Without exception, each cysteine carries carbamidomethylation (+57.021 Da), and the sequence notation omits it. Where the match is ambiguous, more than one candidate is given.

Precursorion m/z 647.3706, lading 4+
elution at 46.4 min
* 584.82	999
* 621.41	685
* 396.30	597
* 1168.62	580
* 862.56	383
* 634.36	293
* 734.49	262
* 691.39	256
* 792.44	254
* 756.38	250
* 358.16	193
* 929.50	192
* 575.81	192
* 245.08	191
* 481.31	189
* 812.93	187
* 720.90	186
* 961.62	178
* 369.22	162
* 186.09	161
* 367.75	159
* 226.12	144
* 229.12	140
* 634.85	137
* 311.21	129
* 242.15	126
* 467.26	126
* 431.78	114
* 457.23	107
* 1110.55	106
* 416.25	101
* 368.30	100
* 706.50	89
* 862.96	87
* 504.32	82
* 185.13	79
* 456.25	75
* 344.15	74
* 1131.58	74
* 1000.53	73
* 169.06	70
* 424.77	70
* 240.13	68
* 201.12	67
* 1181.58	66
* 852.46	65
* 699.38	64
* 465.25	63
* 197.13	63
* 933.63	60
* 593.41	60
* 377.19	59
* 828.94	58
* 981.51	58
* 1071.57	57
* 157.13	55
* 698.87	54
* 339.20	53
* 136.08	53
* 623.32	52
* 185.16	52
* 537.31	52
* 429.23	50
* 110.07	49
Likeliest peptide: [Acetyl]-KLIPQLQVLDEVPAAHTGPPAPPR
Assignment confidence: 80%
Other possibilities: K[Acetyl]LIPQLQVLDEVPAAHTGPPAPPR (prob. 5%)
The fragments leave the site open.
Protein: Leucine-rich repeat-containing protein 56 (LRRC56, Q8IYG6) | Taxon: Homo sapiens
Matched peaks (best match): 584.82 = y12++; 1168.62 = y12; 691.39 = y7; 792.44 = y8; 756.38 = y15++; 358.16 = int(LDE); 929.50 = y9; 575.81 = y12-H2O++; 812.93 = y16++; 369.22 = y3; 467.26 = int(PQLQ); 457.23 = int(VLDE); 456.25 = y9-H2O++; 344.15 = int(DEV); 1000.53 = y10; 240.13 = int(PAA); 699.38 = y14++ iso1; 465.25 = y9++; 377.19 = int(PAAH); 1071.57 = y11; 698.87 = y14++; 339.20 = int(IPQ); 537.31 = y5; 110.07 = imm(H)

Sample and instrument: Sampled organism(s): Homo sapiens. Peptides were generated by digestion with trypsin. The technique used to fragment the peptides was HCD.